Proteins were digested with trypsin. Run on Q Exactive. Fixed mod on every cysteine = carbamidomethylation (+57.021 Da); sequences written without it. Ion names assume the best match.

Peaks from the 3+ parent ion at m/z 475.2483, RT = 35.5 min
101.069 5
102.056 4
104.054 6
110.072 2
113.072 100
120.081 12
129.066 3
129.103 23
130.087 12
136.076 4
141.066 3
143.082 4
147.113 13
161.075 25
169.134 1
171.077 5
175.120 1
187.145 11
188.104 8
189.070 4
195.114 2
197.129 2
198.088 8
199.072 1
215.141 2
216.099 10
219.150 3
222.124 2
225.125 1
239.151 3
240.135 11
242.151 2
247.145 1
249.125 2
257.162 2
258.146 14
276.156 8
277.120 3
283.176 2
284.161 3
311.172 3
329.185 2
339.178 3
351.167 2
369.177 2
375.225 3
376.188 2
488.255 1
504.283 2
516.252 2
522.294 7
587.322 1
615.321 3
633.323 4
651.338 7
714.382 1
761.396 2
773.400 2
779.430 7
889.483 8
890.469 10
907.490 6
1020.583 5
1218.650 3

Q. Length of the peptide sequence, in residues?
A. 12 residues long.

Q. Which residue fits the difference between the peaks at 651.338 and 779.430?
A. Between the peaks lies a gap of 128.092, matching lysine (K), for which the residue mass is 128.095.

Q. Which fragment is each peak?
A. 102.06 = immonium E; 104.05 = immonium M; 120.08 = immonium F; 129.10 = y_1-H2O; 130.09 = y_1-NH3; 147.11 = y_1; 161.08 = a_2; 189.07 = b_2; 258.15 = y_2-H2O; 276.16 = y_2; 311.17 = int. NTI-H2O; 329.19 = int. NTI; 375.23 = y_3; 376.19 = int. EFV; 504.28 = y_4-H2O; 516.25 = b_9-H2O^2+; 522.29 = y_4; 633.32 = y_5-H2O; 651.34 = y_5; 773.40 = b_7; 779.43 = y_6; 889.48 = y_7-H2O; 890.47 = y_7-NH3; 907.49 = y_7; 1020.58 = y_8; 1218.65 = y_10-NH3

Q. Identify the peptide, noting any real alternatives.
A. GMNTIQKEFVEK (0.99)

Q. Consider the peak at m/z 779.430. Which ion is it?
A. Identity of m/z 779.430: y_6 - the last 6 residues (KEFVEK), charge 1+.

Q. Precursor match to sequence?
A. The calculated m/z is 475.2465, so the error is +3.8 ppm.